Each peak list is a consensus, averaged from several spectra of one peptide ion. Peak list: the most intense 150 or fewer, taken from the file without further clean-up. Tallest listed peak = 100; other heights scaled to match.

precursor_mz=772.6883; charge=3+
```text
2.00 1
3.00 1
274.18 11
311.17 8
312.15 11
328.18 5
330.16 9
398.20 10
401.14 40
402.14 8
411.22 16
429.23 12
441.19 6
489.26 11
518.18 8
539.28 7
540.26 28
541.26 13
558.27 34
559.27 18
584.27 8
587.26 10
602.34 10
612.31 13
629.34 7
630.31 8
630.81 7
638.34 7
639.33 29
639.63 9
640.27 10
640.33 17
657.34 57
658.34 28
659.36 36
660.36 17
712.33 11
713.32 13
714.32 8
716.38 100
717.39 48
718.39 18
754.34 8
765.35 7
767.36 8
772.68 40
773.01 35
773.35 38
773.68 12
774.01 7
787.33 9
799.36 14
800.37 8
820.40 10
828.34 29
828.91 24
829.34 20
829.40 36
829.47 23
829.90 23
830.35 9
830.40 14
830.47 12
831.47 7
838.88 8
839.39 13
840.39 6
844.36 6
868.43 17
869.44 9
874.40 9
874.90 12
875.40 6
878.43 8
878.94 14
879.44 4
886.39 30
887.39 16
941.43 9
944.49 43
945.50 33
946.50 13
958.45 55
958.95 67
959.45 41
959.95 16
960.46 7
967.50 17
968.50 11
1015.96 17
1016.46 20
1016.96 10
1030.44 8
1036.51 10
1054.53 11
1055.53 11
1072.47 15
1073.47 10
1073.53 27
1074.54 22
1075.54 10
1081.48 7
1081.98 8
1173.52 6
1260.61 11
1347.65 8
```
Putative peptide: GPMDPAAFGWLTWSSGEHDVR
Confidence: 0.99
Alternatives: none close
Modified residues: none | Formula: C104H146N28O31S | Calculated mass: 2315.0430 Da | Intensity explained: 35% | Residues the ladder does not order: G1-P2, P5-A6, G16-D19, V20-R21
Fragment matches: 274.18 (y2+), 712.33 (y6+), 799.36 (y7+), 886.39 (y8+), 1072.47 (y9+), 1173.52 (y10+), 587.26 (y10++), 765.35 (y13++), 838.88 (y14++), 874.40 (y15++), 958.45 (y17++), 1015.96 (y18++), 1081.48 (y19++), 401.14 (b4+), 640.27 (b7+), 787.33 (b8+), 844.36 (b9+), 1030.44 (b10+), 772.68 (precursor+++), 402.14 (b4+ M+1), 773.01 (precursor+++ M+1), 773.35 (precursor+++ M+2), 773.68 (precursor+++ M+3), 800.37 (y7+ M+1), 839.39 (y14++ M+1), 874.90 (y15++ M+1), 875.40 (y15++ M+2), 887.39 (y8+ M+1), 958.95 (y17++ M+1), 959.45 (y17++ M+2), 959.95 (y17++ M+3), 1016.46 (y18++ M+1), 1016.96 (y18++ M+2), 1073.47 (y9+ M+1), 1081.98 (y19++ M+1)

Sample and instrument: The sample material stems from Zea mays. MS/MS fragmentation: CID.